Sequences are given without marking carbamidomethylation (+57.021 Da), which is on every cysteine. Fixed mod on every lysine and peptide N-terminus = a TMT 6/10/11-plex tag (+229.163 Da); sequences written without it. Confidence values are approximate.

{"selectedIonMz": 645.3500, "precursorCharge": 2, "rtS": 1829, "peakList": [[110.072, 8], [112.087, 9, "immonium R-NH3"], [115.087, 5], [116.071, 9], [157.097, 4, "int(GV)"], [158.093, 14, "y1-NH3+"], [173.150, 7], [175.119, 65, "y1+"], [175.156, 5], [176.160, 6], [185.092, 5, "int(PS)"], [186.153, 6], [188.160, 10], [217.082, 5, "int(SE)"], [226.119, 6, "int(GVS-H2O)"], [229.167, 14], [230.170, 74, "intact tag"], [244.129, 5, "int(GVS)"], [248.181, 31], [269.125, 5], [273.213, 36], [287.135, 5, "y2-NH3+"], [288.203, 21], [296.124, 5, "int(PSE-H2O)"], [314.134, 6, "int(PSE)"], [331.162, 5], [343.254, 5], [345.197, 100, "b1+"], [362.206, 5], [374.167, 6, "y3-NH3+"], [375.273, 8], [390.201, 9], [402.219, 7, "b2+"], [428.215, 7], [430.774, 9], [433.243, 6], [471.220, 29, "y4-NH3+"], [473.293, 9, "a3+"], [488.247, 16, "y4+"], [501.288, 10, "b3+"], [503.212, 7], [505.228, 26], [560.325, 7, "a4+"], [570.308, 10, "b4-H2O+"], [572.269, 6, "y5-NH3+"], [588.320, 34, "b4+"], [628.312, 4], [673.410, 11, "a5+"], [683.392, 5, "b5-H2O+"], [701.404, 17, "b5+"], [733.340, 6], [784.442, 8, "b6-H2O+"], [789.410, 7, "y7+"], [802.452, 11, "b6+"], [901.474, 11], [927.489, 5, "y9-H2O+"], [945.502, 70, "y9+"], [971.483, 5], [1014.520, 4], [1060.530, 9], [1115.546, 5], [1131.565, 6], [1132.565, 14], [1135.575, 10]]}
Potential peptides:
- DGVSITPSER | 99%
Modified residues: only the fixed ones; Calculated mass: 1288.6826 Da; Explained intensity: 64%; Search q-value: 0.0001; Source protein: Titin (Ttn, A2ASS6); Residues: 6910-6919; Species: Mus musculus; Measured neutral mass: 1288.685 Da; Order not fixed by the main ion series: P7-E9

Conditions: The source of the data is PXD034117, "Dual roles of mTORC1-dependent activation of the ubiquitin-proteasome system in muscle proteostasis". The biological source of the sample is Mus musculus. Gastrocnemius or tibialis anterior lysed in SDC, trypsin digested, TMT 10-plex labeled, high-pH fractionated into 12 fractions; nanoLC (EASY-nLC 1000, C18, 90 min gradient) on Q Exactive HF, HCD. Recorded for this sample: material: skeletal muscle. The digesting enzyme was trypsin. The data come from Q Exactive HF.